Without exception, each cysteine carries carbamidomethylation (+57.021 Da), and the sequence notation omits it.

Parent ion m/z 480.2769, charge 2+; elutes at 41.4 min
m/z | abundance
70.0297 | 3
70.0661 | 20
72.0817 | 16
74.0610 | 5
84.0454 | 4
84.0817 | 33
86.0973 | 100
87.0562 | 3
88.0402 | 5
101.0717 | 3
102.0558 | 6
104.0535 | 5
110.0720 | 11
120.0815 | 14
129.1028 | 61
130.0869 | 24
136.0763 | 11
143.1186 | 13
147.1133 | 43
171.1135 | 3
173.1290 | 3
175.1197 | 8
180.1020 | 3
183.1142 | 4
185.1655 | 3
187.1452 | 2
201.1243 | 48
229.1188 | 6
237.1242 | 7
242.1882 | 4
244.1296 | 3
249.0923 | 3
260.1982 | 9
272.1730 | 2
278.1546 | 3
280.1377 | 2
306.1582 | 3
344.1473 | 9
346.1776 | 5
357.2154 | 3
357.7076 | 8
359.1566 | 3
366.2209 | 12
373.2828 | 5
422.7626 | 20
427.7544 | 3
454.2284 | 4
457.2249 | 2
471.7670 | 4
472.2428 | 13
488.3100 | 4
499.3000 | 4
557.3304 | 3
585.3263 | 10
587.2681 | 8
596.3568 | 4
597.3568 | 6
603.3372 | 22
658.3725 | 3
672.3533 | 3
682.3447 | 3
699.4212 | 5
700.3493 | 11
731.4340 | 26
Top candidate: DLKDDLIK
Confidence in the match: high
Theoretical neutral mass: 958.5335 Da
Intensity explained: 71%
Cleavages seen: 7 of 7
Protein: CDK2-associated and cullin domain-containing protein 1 (CACUL1, Q86Y37)
Order taken from the database: none
Identified fragments: 147.1133 -> y1, 260.1982 -> y2, 373.2828 -> y3, 488.3100 -> y4, 603.3372 -> y5, 731.4340 -> y6, 366.2209 -> y6^2, 422.7626 -> y7^2, 229.1188 -> b2, 357.2154 -> b3, 472.2428 -> b4, 587.2681 -> b5, 700.3493 -> b6, 129.1028 -> y1-H2O, 130.0869 -> y1-NH3, 242.1882 -> y2-H2O, 585.3263 -> y5-H2O, 357.7076 -> y6-NH3^2, 454.2284 -> b4-H2O, 682.3447 -> b6-H2O, 88.0402 -> a1, 201.1243 -> a2, 471.7670 -> p-NH3^2, 244.1296 -> int(KD), 344.1473 -> int(DDL), 359.1566 -> int(KDD), 84.0817 -> imm(K-NH3), 86.0973 -> imm(L/I)

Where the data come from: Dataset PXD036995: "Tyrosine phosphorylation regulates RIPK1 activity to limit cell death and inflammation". Material from Homo sapiens was analysed. Sample conditions: strain: HEK293T; material: cells; genotype: overexpression of Flag-tagged human RIPK1; treatment: anti-Flag pull-down of Flag-RIPK1; extract: anti-Flag immunoprecipitate, in-gel tryptic digest. Digestion enzyme: trypsin. Acquisition: HCD on Orbitrap Fusion.